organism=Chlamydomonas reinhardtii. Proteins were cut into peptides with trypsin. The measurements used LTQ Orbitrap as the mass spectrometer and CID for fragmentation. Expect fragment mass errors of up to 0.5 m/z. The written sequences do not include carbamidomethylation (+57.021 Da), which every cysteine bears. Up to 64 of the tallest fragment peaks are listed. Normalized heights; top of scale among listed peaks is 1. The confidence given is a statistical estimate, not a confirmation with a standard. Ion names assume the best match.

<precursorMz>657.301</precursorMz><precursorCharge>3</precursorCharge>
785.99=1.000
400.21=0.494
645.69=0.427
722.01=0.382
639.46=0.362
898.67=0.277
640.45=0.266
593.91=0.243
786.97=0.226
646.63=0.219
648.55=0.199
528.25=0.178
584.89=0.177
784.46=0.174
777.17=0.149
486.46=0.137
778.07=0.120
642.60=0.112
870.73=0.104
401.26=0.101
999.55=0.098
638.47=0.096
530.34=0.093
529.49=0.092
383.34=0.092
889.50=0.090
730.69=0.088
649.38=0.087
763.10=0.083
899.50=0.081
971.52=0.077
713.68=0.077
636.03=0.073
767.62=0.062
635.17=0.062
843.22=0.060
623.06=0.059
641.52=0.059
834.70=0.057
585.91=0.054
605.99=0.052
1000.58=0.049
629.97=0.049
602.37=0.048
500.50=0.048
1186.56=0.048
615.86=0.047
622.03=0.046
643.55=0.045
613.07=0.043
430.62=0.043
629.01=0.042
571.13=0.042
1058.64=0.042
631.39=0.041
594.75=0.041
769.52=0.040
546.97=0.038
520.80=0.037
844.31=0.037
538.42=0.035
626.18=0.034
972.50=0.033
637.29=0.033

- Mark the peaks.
  - 400.21: y3+
- 528.25: y4+
- 784.46: y6+
- 999.55: y8+
- 500.50: y8++
- 645.69: y10++
- 843.22: b8+
- 971.52: b9+
- 486.46: b9++
- 1058.64: b10+
- 1186.56: b11+
- 593.91: b11++
- 722.01: b13++
- 785.99: b14++
- 638.47: y5-H2O+
- 584.89: b11-H2O++
- 889.50: b16-H2O++ or y15-H2O++
- 898.67: y15++ or b16++
- 401.26: y3+ isotope
- 844.31: b8+ isotope
- 972.50: b9+ isotope
- 1000.58: y8+ isotope

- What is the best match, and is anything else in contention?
  1. SSGHHSSYQSQQQQPQR - near certain

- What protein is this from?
  COP1 (CHLRE_02g085050v5, A0A141CN33), residues 189 to 205.

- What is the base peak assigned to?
  It is b14++ at m/z 785.99: the first 14 residues (SSGHHSSYQSQQQQ), charge 2+.